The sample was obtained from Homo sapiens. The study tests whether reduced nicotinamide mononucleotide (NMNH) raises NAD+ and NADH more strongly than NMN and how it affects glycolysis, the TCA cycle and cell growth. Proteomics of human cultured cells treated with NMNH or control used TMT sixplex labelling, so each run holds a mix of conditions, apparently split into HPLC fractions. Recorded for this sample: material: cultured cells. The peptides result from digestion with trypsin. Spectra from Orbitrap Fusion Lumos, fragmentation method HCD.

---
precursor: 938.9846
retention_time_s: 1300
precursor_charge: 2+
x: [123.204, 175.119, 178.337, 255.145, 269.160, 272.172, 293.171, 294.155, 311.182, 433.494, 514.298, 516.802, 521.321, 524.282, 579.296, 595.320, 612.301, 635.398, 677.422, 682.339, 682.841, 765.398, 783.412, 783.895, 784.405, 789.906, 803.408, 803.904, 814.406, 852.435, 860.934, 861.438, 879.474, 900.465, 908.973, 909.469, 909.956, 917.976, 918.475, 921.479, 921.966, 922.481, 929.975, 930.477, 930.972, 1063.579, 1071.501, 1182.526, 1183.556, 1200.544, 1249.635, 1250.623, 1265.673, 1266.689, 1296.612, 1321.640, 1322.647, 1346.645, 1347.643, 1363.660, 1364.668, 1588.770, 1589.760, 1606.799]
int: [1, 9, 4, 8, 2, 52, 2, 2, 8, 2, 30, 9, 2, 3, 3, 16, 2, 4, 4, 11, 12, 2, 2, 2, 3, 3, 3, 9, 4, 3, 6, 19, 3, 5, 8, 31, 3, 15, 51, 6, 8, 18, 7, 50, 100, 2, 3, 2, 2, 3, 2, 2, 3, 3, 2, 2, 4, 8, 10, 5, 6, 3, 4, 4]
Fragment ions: y1 = 175.119; y2 = 272.172; y4 = 514.298; y7 = 814.406; y10 = 1071.501; y11 = 1200.544; y14^2+ = 783.895; b3 = 311.182; b5 = 521.321; b6 = 677.422; b10 = 1063.579; b13 = 1363.660; b13^2+ = 682.339; b15^2+ = 803.408; y2-17 = 255.145; y5-17 = 612.301; y11-18 = 1182.526; b3-18 = 293.171; b3-17 = 294.155; b13-17 = 1346.645; b15-17 = 1588.770; p-18^2+ = 929.975; p-17^2+ = 930.477; b13^2+ isotope = 682.841; p-17^2+ isotope = 930.972; b13-17 isotope = 1347.643; b13 isotope = 1364.668; b15-17 isotope = 1589.760
Assignment: GPRPIREAGEQGDIEPR
Conf.: 99%
Chemical formula: C78H129N27O27; Calculated mass: 1875.9551 Da; Bond coverage: 8 of 16; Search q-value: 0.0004; Protein: Ras GTPase-activating protein-binding protein 1 (G3BP1, Q13283); Position in protein: 315-331; Species: Homo sapiens; Measured neutral mass: 1875.955 Da; Residues the ladder does not order: G1-R3, P4-I5, A8-E10, Q11-D13, I14-E15